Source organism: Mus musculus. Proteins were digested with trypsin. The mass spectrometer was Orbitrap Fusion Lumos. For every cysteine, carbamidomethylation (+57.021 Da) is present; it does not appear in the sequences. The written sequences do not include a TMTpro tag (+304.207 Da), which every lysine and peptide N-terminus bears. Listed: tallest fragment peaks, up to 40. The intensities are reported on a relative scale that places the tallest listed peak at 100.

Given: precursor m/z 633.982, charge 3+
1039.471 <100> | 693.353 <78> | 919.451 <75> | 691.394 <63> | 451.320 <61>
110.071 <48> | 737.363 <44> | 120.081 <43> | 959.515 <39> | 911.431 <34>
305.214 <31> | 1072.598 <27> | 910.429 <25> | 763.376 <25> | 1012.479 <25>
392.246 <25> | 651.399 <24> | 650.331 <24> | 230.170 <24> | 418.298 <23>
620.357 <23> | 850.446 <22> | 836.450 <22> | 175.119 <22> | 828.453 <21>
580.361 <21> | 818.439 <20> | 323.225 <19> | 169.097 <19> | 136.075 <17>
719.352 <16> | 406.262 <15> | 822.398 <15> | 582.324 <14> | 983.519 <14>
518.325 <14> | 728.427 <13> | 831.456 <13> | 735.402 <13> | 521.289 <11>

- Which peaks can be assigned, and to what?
  y1 +R = 175.119, y5 = 693.353, y6 +E = 822.398, y7 +P = 919.451, b1 +T = 406.262, b3 +ED = 650.331, b4 +S = 737.363, b5 +L = 850.446, b4-H2O = 719.352, Imm-F = 120.081, cleaved tag = 305.214

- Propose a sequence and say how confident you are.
  TEDSLMPEEEFLR (98%)
Looks chimeric with: DTVAHIQEELATLR (3+), giving b2 = 521.289, b3 = 620.357, b4 = 691.394, b5 = 828.453, y7 = 831.456, y8 = 959.515, y9 = 1072.598